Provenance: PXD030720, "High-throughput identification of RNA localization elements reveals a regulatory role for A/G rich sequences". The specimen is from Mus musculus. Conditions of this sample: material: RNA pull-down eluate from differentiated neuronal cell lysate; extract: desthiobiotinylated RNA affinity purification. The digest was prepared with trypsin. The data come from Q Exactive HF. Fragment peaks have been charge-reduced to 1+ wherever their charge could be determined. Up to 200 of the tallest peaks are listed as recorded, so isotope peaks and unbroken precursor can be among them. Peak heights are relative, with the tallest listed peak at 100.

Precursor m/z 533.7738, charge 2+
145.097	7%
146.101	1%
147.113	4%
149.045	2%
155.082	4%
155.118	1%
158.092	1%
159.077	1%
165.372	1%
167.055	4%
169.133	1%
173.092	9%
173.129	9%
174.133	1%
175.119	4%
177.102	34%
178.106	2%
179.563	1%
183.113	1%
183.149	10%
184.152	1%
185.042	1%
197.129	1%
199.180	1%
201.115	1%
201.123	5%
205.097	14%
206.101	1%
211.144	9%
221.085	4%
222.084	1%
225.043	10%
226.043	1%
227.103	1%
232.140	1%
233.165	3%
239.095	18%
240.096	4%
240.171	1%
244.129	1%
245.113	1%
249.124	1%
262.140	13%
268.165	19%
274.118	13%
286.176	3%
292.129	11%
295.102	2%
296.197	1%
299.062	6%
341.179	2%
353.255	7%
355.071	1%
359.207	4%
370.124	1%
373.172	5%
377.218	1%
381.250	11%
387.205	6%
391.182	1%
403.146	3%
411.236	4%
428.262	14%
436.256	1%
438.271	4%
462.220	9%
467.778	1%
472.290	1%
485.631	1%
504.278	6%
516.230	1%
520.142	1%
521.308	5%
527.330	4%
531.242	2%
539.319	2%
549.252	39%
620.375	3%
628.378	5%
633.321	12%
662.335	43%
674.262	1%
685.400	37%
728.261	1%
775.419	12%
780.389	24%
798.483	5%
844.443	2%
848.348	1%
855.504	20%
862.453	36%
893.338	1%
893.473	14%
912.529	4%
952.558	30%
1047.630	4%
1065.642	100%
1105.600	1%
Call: GFSLLSAEDK [0.99]
Molecular formula: C47H75N11O17; Calculated mass: 1065.5342 Da; Error: -1.1 ppm; Bond coverage: 8 of 9; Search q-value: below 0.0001; Neutral mass: 1065.533 Da
Matched peaks: 662.335 (y6) | 549.252 (y5) | 862.453 (y8) | 177.102 (a2) | 205.097 (b2) | 274.118 (b3-H2O) | 262.140 (y2) | 775.419 (y7) | 292.129 (b3) | 462.220 (y4) | 387.205 (b4-H2O) | 373.172 (y3-H2O) | 147.113 (y1) | 403.146 (internal SAED) | 178.106 (a2 isotope) | 844.443 (y8-H2O) | 531.242 (y5-H2O) | 391.182 (y3) | 245.113 (y2-NH3) | 244.129 (y2-H2O) | 206.101 (b2 isotope)